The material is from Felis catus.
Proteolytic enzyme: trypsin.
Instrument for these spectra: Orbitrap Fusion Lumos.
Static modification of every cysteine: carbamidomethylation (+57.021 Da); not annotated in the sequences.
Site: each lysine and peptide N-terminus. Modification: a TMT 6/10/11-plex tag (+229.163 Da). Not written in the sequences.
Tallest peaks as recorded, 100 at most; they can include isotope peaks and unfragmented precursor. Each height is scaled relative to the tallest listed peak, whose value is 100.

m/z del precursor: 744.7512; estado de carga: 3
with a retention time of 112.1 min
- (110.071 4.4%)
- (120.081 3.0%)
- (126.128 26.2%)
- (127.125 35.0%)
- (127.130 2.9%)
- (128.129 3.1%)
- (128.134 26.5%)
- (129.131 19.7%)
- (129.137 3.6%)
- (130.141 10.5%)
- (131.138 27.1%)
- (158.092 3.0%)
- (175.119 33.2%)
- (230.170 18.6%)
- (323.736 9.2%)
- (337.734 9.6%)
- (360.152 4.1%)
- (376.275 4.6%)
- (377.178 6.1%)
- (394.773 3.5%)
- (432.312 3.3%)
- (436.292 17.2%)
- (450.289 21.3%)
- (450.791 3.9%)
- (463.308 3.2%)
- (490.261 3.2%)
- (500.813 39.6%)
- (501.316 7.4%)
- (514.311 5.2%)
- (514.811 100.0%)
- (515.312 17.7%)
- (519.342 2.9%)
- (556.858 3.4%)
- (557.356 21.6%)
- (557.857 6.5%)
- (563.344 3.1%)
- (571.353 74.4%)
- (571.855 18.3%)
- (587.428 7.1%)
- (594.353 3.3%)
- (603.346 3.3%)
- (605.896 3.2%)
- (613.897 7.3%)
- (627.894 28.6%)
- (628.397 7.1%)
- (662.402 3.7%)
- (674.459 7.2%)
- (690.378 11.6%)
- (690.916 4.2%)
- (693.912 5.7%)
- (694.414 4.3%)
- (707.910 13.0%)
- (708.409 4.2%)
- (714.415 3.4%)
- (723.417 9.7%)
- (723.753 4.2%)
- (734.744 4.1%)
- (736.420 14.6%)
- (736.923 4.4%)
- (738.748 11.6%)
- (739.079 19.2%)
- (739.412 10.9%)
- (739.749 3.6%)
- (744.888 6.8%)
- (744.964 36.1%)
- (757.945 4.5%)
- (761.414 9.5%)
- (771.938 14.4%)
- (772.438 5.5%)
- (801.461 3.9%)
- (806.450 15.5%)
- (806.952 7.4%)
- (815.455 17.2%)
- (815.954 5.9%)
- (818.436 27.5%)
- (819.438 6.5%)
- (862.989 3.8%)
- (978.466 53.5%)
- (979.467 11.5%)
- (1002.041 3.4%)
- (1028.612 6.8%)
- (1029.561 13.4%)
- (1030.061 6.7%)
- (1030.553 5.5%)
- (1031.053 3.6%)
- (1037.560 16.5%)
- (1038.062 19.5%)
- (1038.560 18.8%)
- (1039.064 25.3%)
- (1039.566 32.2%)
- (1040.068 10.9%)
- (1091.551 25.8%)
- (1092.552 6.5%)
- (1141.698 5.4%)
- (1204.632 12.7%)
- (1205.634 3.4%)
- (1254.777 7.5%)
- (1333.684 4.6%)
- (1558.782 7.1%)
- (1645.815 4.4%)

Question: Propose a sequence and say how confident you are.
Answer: {"KSPQELLCGASLISDR": "almost certain, 99%"}

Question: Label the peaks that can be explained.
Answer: 514.811 [b5^2], 571.353 [b6^2], 978.466 [y9], 127.125 [reporter ion], 175.119 [y1], 627.894 [b7^2], 818.436 [y8], 131.138 [reporter ion], 128.134 [reporter ion], 126.128 [reporter ion], 1091.551 [y10], 450.289 [b4^2], 129.131 [reporter ion], 739.079 [parent-NH3^3], 230.170 [cleaved tag], 571.855 [b6^2 13C], 515.312 [b5^2 13C], 815.455 [b11^2], 806.450 [b11-H2O^2], 736.420 [b9^2], 771.938 [b10^2], 1029.561 [b15^2], 707.910 [b8^2], 1204.632 [y11], 690.378 [y6], 738.748 [parent-H2O^3], 979.467 [y9 13C], 739.412 [parent-NH3^3 13C], 130.141 [reporter ion], 337.734 [b2^2], 761.414 [y7], 1254.777 [b7], 806.952 [b11-H2O^2 13C], 674.459 [b2], 1558.782 [y14], 628.397 [b7^2 13C], 587.428 [b1], 1028.612 [b5], 1030.061 [b15^2 13C], 819.438 [y8 13C], 1092.552 [y10 13C], 377.178 [y3], 815.954 [b11^2 13C], 772.438 [b10^2 13C], 1141.698 [b6], 1333.684 [y12], 736.923 [b9^2 13C], 1645.815 [y15], 708.409 [b8^2 13C], 360.152 [y3-NH3], 450.791 [b4^2 13C], 862.989 [b12-H2O^2], 739.749 [parent-NH3^3 13C2], 129.137 [reporter ion], 1205.634 [y11 13C], 603.346 [y5], 490.261 [y4], 128.129 [reporter ion], 158.092 [y1-NH3], 127.130 [reporter ion]

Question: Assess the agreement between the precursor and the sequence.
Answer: The mass error is -1.4 ppm, as the calculated m/z is 744.7523.